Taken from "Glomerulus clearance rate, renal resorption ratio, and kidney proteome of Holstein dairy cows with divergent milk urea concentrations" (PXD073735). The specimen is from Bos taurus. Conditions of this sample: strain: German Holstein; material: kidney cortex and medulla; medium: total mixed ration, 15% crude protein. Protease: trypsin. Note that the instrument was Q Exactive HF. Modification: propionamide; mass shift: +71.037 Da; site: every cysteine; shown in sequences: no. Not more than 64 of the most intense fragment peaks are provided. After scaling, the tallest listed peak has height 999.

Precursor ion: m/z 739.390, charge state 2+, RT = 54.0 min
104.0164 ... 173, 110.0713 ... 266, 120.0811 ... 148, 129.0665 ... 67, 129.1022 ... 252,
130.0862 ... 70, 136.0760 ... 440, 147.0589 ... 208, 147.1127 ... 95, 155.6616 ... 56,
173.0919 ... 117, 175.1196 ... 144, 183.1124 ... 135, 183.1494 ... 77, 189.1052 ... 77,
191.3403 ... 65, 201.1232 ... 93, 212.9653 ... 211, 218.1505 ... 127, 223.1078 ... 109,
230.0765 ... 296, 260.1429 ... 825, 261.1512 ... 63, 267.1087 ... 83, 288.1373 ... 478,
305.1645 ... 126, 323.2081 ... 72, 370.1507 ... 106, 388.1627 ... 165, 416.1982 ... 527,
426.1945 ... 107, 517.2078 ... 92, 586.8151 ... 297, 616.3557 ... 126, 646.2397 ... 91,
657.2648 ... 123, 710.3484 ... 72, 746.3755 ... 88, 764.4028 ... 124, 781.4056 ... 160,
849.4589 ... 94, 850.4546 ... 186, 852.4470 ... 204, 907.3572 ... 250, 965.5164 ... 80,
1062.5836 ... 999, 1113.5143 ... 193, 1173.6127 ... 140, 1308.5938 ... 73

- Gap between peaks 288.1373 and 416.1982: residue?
  The residue matching the gap of 128.0609 is glutamine (Q), residue mass 128.0586.

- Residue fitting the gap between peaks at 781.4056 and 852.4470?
  Peak-to-peak difference 71.0414; matches alanine (A), residue mass 71.0371.

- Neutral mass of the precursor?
  Neutral mass: 1476.765 Da; formula: (m/z − 1.00728) × 2.

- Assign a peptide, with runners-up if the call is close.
  CLQPLASETFVAK - almost certain, 99%

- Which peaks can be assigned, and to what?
    1062.58 y10
  260.14 a2
  416.20 b3
  288.14 b2
  586.82 y11-18(2+)
  129.10 y1-18
  147.06 a1
  852.45 y8
  781.41 y7
  120.08 Imm-F
  1173.61 y11-17
  218.15 y2
  147.11 y1
  201.12 y2-17
  130.09 y1-17

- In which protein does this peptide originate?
  Four and a half LIM domains 1 (FHL1, A0A3Q1LZP8), residues 120 to 132.

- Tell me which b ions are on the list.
  b2 and b3.